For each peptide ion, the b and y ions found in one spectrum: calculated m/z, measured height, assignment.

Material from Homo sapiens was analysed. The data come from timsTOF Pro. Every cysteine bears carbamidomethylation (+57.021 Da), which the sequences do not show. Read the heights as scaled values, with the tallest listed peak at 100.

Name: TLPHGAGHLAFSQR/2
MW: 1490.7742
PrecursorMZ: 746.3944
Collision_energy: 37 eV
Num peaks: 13
390.210 79 y3
449.251 16 b4
506.272 100 b5
537.278 18 y4
608.315 34 y5
634.331 19 b7
721.399 69 y6
858.458 39 y7
884.474 18 b9
915.480 16 y8
986.517 39 y9
1043.538 48 y10
1180.597 66 y11

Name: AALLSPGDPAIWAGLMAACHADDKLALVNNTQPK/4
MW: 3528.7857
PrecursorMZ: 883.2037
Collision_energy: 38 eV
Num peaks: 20
256.166 93 b3
369.250 55 b4
456.282 39 b5
473.272 11 y4
553.334 16 b6
613.367 61 y11^2
670.880 92 y12^2
701.358 43 y6
800.426 24 y7
832.442 88 y15^2
893.473 61 b10
912.457 46 y16^2
913.510 46 y8
983.494 100 y18^2
1049.014 49 y19^2
1169.586 42 y22^2
1225.726 30 y11
1262.625 57 y23^2
1319.167 33 y24^2
1340.753 26 y12

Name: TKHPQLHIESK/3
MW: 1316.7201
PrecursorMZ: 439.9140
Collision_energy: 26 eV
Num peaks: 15
234.145 91 y2
363.187 18 y3
367.209 72 b3
427.740 48 y7^2
476.267 100 y8^2
476.271 60 y4
478.277 23 b8^2
544.796 88 y9^2
586.315 56 b10^2
613.330 48 y5
705.404 32 b6
726.414 49 y6
842.463 35 b7
854.473 38 y7
951.526 78 y8

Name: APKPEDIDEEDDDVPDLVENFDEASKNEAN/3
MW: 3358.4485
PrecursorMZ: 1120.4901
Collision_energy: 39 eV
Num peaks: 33
297.192 70 b3
447.183 23 y4
523.287 29 b5
575.278 11 y5
620.272 50 b11^2
662.310 48 y6
677.786 61 b12^2
733.348 10 y7
735.299 73 b13^2
751.398 33 b7
784.834 56 b14^2
862.390 21 y8
866.425 16 b8
890.873 45 b16^2
896.405 100 y16^2
945.939 48 y17^2
947.415 41 b17^2
977.417 21 y9
995.468 22 b9
996.950 38 b18^2
1060.966 68 y19^2
1061.471 24 b19^2
1118.480 31 y20^2
1118.492 21 b20^2
1124.485 37 y10
1238.528 32 y11
1239.538 45 b11
1247.522 73 y22^2
1349.580 60 b24^2
1367.571 25 y12
1393.096 10 b25^2
1568.660 45 b14
1578.686 23 b28^2

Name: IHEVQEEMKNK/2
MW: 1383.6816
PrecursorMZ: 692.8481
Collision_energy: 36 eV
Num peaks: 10
380.193 88 b3
479.261 100 b4
520.291 67 y4
649.334 56 y5
736.362 34 b6
778.376 16 y6
906.435 61 y7
1005.503 31 y8
1124.541 34 b9
1134.546 17 y9

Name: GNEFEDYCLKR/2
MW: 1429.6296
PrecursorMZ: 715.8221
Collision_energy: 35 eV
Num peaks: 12
301.114 97 b3
303.214 31 y2
416.298 59 y3
448.183 82 b4
576.329 13 y4
577.225 90 b5
692.252 35 b6
739.392 74 y5
854.419 100 y6
983.461 54 y7
1130.530 60 y8
1259.573 18 y9

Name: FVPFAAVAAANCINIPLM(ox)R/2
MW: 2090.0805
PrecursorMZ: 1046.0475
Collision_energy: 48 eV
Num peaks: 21
247.144 7 b2
322.154 7 y2
344.197 18 b3
532.291 100 y4
562.302 29 b5
633.340 50 b6
645.375 30 y5
732.408 26 b7
759.418 26 y6
803.445 21 b8
872.502 16 y7
874.482 9 b9
945.519 37 b10
1032.533 21 y8
1146.576 15 y9
1217.613 8 y10
1219.593 17 b12
1288.650 7 y11
1359.687 15 y12
1458.756 15 y13
1529.793 17 y14

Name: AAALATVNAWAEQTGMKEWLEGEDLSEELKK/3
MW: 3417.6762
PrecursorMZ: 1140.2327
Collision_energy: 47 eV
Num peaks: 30
214.119 97 b3
275.208 49 y2
327.203 65 b4
388.292 79 y3
398.240 15 b5
481.264 30 y8^2
499.287 78 b6
574.296 23 y10^2
598.356 37 b7
638.817 77 y11^2
646.377 49 y5
712.399 23 b8
733.409 26 y6
783.436 77 b9
846.493 30 y7
916.967 26 y15^2
969.515 44 b10
1010.998 13 y17^2
1040.552 11 b11
1061.522 25 y18^2
1125.552 64 y19^2
1147.584 12 y10
1190.073 100 y20^2
1225.591 49 y21^2
1318.631 11 y22^2
1354.150 34 y23^2
1411.171 11 y24^2
1460.705 25 y25^2
1511.229 32 y26^2
1546.748 35 y27^2

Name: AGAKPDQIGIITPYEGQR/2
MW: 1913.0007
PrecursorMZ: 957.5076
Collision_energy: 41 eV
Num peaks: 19
328.198 99 b4
360.199 79 y3
425.251 28 b5
489.242 14 y4
540.278 64 b6
652.305 100 y5
668.336 88 b7
749.358 43 y6
781.420 64 b8
838.442 17 b9
850.405 94 y7
951.526 29 b10
963.489 39 y8
1064.610 39 b11
1076.573 14 y9
1133.595 61 y10
1165.658 53 b12
1246.679 31 y11
1586.817 17 y14

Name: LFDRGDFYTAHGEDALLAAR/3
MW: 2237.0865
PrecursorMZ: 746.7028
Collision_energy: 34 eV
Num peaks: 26
376.187 9 b3
430.277 10 y4
526.778 100 y10^2
532.288 8 b4
543.361 76 y5
562.296 44 y11^2
589.309 10 b5
612.820 58 y12^2
614.398 48 y6
662.309 73 b11^2
690.820 43 b12^2
704.336 30 b6
729.425 45 y7
755.341 26 b13^2
812.855 47 b14^2
825.400 68 y15^2
853.910 39 y16^2
858.468 38 y8
904.916 34 b16^2
915.489 37 y9
996.976 51 b18^2
1014.468 11 b8
1052.548 26 y10
1115.516 8 b9
1123.585 53 y11
1186.553 17 b10